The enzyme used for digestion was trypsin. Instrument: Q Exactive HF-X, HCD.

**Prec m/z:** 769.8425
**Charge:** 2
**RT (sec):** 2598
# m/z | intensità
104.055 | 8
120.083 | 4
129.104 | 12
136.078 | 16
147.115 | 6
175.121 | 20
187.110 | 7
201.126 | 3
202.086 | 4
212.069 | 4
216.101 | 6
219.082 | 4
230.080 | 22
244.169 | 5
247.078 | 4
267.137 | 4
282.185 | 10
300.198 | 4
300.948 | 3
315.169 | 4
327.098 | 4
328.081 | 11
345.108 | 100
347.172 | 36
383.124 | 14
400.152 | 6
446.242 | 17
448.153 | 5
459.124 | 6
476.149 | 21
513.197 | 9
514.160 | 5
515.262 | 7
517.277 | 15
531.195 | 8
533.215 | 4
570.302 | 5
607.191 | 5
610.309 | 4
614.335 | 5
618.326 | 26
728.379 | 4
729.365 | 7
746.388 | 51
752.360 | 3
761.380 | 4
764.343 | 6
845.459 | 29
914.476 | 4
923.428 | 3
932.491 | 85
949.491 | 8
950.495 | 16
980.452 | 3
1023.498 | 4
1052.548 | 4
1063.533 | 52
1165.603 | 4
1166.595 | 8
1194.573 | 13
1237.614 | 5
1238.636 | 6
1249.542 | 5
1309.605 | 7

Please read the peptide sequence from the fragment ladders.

In neutral form, the 2+ precursor at m/z 769.8425 has a mass of 1537.670 Da.

The y series is read from the C-terminus and starts from water plus a proton (19.018):
y1 175.121: +156.103 = R
y3 347.172: +172.051 = possibly D + G (order not shown)
y4 446.242: +99.070 = V
y5 517.277: +71.035 = A
y6 618.326: +101.049 = T
y7 746.388: +128.062 = Q
y8 845.459: +99.071 = V
y9 932.491: +87.032 = S
y10 1063.533: +131.042 = M
y11 1194.573: +131.040 = M
y12 1309.605: +115.032 = D
Interval from the last y ion to the full peptide (MH+): 229.07 = possibly D + N (order not shown)

Here is the b series, read from the N-terminus and starting from a proton (1.007):
b2 230.080: +229.073 = possibly D + N (order not shown)
b3 345.108: +115.028 = D
b4 476.149: +131.041 = M
b5 607.191: +131.042 = M
b? 1249.542: +642.351 = a gap (residues unknown)
Step from the final b ion to the whole peptide (MH+ - H2O): 271.13 = possibly D + R (order not shown)

Given the precursor mass, the b ion at 1249.542 and the y ion at 347.172 break bonds that are 57.03 apart: G
Given the precursor mass, the b ion at 1249.542 and the y ion at 175.121 break bonds that are 115.02 apart: D

What the steps support is [gap 229.073]DMMSVQTAVGDR; they leave the rest open.

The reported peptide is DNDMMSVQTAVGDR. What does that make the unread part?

229.073 = DN (calculated 229.070)
Its calculated mass is 1537.650 Da, and the precursor gives 1537.670.

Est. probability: 99%
Identified fragments: 175.12: y1 | 347.17: y3 | 446.24: y4 | 517.28: y5 | 618.33: y6 | 746.39: y7 | 845.46: y8 | 932.49: y9 | 1063.53: y10 | 1194.57: y11 | 1309.61: y12 | 230.08: b2 | 345.11: b3 | 476.15: b4 | 607.19: b5 | 1249.54: b12 | 728.38: y7-H2O | 729.37: y7-NH3 | 914.48: y9-H2O | 212.07: b2-H2O | 327.10: b3-H2O | 328.08: b3-NH3 | 459.12: b4-NH3 | 202.09: a2 | 448.15: a4 | 187.11: SV internal | 219.08: MS internal | 247.08: DM internal | 315.17: SVQ internal | 104.06: imm. M